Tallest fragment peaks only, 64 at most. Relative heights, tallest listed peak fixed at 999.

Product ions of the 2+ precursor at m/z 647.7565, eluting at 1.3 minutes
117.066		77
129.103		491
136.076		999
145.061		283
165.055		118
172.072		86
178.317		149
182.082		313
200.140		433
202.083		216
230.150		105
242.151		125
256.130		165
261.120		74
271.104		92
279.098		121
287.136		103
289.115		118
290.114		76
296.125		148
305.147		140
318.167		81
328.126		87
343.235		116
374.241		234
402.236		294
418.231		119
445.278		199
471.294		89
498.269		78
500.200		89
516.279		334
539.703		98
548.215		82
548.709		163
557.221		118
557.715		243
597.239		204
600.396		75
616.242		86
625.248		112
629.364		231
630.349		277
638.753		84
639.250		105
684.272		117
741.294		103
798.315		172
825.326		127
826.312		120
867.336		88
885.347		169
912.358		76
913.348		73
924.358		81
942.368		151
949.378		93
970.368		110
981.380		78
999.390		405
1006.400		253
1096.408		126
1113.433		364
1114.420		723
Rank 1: SGGSGGGHSGGSGGNY [99%]
Elemental formula: C49H71N19O23
Share of listed intensity explained: 50%
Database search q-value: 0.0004
Protein match: Keratin, type I cytoskeletal 9 (KRT9, P35527)
Residues: 543-558
Species: Homo sapiens
Order not fixed by the main ion series: S1-G2, G6-H8
Marked peaks:
136.076 → immonium Y
999.390 → b_14
1113.433 → b_15
182.082 → y_1
145.061 → b_2
1006.400 → y_12
202.083 → b_3
597.239 → b_8
798.315 → b_11
885.347 → b_12
548.709 → b_15-NH3²⁺
942.368 → b_13
296.125 → y_2
1096.408 → b_15-NH3
279.098 → y_2-NH3
557.221 → b_15²⁺
289.115 → b_4
684.272 → b_9
639.250 → parent-NH3²⁺
741.294 → b_10
949.378 → y_11
271.104 → b_4-H2O
500.200 → b_14²⁺
867.336 → b_12-H2O
328.126 → b_5-H2O
172.072 → int GN
638.753 → parent-H2O²⁺
548.215 → b_15-H2O²⁺
924.358 → b_13-H2O
981.380 → b_14-H2O
117.066 → a_2
290.114 → b_8-H2O²⁺
261.120 → a_4

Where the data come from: The sample was obtained from Homo sapiens. Recorded for this sample: method: Orbitrap Fusion Lumos, chymotrypsin digest, EThcD. Cleavage enzyme: chymotrypsin. Peptide fragmentation: HCD.